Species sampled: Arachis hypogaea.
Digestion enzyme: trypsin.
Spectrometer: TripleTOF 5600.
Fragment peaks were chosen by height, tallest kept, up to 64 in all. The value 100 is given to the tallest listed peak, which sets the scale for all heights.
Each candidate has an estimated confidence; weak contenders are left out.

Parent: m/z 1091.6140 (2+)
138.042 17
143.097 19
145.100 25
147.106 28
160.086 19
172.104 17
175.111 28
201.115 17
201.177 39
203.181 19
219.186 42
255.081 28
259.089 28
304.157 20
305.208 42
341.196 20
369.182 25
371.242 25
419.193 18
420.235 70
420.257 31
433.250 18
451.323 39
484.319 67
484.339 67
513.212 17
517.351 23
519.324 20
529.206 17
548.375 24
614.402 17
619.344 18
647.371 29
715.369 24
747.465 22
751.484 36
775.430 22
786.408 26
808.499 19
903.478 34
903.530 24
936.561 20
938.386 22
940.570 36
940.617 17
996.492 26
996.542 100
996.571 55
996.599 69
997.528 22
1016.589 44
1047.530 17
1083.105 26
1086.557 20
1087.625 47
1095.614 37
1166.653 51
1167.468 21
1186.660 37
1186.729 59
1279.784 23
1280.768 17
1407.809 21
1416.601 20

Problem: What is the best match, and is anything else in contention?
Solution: [iTRAQ8plex]-DVQQQLAVPNWDLPVR, probability 99%

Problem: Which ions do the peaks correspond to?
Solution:
371.242: y3
420.235: b1
484.319: y4
513.212: int. PNWD
647.371: b3
775.430: b4
903.478: b5
996.542: y8
1016.589: b6
1083.105: parent-NH3^2
1087.625: b7
1095.614: y9
1166.653: y10
1186.660: b8
1407.809: y12

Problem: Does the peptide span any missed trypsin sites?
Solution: No missed cleavages.

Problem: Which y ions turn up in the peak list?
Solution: y3, y4, y8, y9, y10 and y12.